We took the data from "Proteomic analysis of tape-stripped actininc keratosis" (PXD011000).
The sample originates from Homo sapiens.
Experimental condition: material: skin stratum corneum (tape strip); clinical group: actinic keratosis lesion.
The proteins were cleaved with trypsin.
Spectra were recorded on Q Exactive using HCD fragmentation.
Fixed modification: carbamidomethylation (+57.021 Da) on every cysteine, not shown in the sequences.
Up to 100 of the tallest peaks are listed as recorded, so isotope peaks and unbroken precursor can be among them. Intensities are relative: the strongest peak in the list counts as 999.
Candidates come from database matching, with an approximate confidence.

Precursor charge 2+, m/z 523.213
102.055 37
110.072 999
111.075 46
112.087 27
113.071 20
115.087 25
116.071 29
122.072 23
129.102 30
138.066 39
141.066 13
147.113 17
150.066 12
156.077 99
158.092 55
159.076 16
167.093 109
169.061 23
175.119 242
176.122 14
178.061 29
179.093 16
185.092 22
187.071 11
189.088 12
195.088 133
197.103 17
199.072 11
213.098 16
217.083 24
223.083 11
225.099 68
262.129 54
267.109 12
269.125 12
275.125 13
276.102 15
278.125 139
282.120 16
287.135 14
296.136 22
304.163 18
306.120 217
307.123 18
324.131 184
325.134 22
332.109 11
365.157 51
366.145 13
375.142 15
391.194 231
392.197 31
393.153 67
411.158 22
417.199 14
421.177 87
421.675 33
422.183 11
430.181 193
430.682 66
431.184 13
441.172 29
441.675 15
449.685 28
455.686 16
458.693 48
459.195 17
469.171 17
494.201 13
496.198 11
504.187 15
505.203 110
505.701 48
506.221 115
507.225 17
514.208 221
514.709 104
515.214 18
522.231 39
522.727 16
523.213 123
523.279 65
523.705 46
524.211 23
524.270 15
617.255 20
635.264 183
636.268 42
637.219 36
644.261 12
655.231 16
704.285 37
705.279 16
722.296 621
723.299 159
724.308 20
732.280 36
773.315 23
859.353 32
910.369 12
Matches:
1) EGHSEDSER - 0.99
PTMs: none
Calculated monoisotopic mass: 1044.4108 Da
Matched intensity: 79%
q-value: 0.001
Protein: Filaggrin (FLG, P20930)
Taxon: Homo sapiens
Residues whose order the peaks leave open: none
Ions assigned: 102.055 [a(1)], 110.072 [immonium H], 111.075 [immonium H 13C], 112.087 [immonium R-NH3], 158.092 [y(1)-NH3], 159.076 [a(2)], 167.093 [internal GH-CO], 169.061 [b(2)-H2O], 175.119 [y(1)], 176.122 [y(1) 13C], 187.071 [b(2)], 189.088 [internal SE-CO], 195.088 [internal GH], 197.103 [internal HS-CO], 199.072 [internal SE-H2O], 217.083 [internal SE], 225.099 [internal HS], 282.120 [internal GHS], 287.135 [y(2)-NH3], 296.136 [a(3)], 304.163 [y(2)], 306.120 [b(3)-H2O], 307.123 [b(3)-H2O 13C], 324.131 [b(3)], 325.134 [b(3) 13C], 332.109 [internal SED], 391.194 [y(3)], 392.197 [y(3) 13C], 393.153 [b(4)-H2O], 411.158 [b(4)], 421.177 [y(7)-H2O++], 421.675 [y(7)-H2O++ 13C], 430.181 [y(7)++], 430.682 [y(7)++ 13C], 431.184 [y(7)++ 13C2], 449.685 [y(8)-H2O++], 458.693 [y(8)++], 459.195 [y(8)++ 13C], 469.171 [internal HSED], 506.221 [y(4)], 507.225 [y(4) 13C], 514.208 [prec-H2O++], 514.709 [prec-H2O++ 13C], 515.214 [prec-H2O++ 13C2], 523.213 [prec++], 617.255 [y(5)-H2O], 635.264 [y(5)], 636.268 [y(5) 13C], 637.219 [b(6)-H2O], 655.231 [b(6)], 704.285 [y(6)-H2O], 722.296 [y(6)], 723.299 [y(6) 13C], 724.308 [y(6) 13C2], 859.353 [y(7)]